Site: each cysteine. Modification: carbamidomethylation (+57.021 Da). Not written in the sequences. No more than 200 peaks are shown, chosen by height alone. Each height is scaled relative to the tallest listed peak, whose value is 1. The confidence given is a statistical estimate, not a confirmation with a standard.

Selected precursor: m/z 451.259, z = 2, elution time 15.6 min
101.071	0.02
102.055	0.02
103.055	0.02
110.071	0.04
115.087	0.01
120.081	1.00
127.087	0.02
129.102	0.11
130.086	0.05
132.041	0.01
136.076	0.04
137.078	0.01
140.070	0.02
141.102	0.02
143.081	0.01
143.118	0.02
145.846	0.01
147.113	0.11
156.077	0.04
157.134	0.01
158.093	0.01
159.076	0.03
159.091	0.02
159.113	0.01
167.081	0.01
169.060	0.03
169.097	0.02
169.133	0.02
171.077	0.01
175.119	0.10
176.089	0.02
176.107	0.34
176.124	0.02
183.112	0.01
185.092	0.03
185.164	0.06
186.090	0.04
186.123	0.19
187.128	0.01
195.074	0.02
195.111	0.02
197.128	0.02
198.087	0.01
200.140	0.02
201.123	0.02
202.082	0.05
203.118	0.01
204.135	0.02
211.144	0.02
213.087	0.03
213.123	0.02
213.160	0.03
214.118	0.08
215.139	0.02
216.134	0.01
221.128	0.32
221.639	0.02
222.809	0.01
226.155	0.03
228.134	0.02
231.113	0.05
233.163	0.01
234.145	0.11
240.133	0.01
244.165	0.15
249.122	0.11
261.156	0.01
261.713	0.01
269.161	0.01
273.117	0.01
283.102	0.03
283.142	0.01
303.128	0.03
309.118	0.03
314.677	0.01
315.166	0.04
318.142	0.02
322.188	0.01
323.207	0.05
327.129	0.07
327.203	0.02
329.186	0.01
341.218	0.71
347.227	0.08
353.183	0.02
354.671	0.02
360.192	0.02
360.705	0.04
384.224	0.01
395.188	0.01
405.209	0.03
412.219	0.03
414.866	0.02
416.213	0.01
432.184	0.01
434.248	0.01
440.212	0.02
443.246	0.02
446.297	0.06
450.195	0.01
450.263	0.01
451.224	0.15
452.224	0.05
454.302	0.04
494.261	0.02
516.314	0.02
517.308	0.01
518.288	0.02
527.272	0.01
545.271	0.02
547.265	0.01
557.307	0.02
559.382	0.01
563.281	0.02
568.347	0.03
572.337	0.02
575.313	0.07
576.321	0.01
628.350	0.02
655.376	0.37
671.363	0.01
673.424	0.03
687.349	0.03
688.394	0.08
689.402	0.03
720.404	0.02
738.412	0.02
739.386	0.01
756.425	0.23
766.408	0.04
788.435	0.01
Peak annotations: a2 = 186.123 | y1-H2O = 129.102 | y1 = 147.113 | y7 = 688.394 | b2 = 214.118 | y6 = 575.313 | y1-NH3 = 130.086 | y7 isotope = 689.402 | y4 = 405.209 | b3 = 327.203 | y6-H2O = 557.307 | y5 = 518.288 | y7-NH3 = 671.363 | y6 isotope = 576.321 | a2 isotope = 187.128 | y2 = 261.156 | b4 = 384.224
Ranking: {"NVIGLSGNK": "very likely, 90%"}
Formula: C38H68N12O13 | Monoisotopic mass: 900.5029 Da | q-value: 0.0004 | Order not shown by the fragments: N1-V2, S6-G7
Likely also present: FTSNLPPK (2+), giving y2 = 244.165 | b2 = 249.122 | y3 = 341.218 | b4 = 450.195 | y4 = 454.302 | b5 = 563.281 | y5 = 568.347 | y6 = 655.376 | y7 = 756.425

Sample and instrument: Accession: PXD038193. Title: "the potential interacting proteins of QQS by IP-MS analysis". Sample: Arabidopsis thaliana. Experimental condition: material: anthers; time: flower stage 12-15; genotype: QQS overexpression (35S:QQS-GFP); extract: anti-GFP immunoprecipitation. The digesting enzyme was trypsin. Run on LTQ, fragmented with HCD.